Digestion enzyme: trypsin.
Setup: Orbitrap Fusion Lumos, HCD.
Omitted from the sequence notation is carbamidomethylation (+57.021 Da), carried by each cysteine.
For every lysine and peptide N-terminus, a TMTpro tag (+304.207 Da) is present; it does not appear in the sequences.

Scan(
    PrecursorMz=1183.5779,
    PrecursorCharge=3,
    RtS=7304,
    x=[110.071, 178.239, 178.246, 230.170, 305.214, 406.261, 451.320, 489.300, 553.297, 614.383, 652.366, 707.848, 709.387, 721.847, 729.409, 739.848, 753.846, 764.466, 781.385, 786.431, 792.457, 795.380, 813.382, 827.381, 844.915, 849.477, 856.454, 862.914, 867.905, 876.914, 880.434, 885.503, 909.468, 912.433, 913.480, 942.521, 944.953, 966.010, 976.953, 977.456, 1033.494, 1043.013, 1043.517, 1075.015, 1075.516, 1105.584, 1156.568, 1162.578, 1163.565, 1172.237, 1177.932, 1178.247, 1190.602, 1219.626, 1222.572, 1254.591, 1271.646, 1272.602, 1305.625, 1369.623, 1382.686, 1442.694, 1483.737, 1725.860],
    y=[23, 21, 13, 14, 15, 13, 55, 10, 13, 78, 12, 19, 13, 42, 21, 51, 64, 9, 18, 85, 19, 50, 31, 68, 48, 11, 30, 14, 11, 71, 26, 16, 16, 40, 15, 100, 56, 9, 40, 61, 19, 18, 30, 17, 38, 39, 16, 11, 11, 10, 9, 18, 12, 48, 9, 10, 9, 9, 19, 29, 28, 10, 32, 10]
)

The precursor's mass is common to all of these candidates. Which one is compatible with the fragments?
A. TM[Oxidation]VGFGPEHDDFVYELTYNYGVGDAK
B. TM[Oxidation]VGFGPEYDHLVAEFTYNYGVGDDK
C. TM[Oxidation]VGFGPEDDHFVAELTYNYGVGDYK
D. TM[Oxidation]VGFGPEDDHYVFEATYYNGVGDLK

Which one? C, TM[Oxidation]VGFGPEDDHFVAELTYNYGVGDYK. b and y ions with a match: 10 for A, 7 for B, 26 for C and 10 for D.

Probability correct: 99%
Peak identities: 110.071 immonium H | 305.214 cleaved tag | 406.261 b1 | 451.320 y1 | 489.300 b2-CH4SO | 553.297 b2 | 614.383 y2 | 652.366 b3 | 709.387 b4 | 729.409 y3 | 753.846 b11++ | 786.431 y4 | 792.457 b5-CH4SO | 827.381 b12++ | 849.477 b6-CH4SO | 856.454 b5 | 867.905 b13-H2O++ | 876.914 b13++ | 885.503 y5 | 912.433 b14++ | 913.480 b6 | 942.521 y6 | 976.953 b15++ | 977.456 b15++ 13C | 1033.494 b16++ | 1075.015 b17-H2O++ | 1075.516 b17-H2O++ 13C | 1105.584 y7 | 1190.602 b9-CH4SO | 1219.626 y8 | 1222.572 b19++ | 1254.591 b9 | 1305.625 b10-CH4SO | 1369.623 b10 | 1382.686 y9 | 1442.694 b11-CH4SO | 1483.737 y10 | 1725.860 y12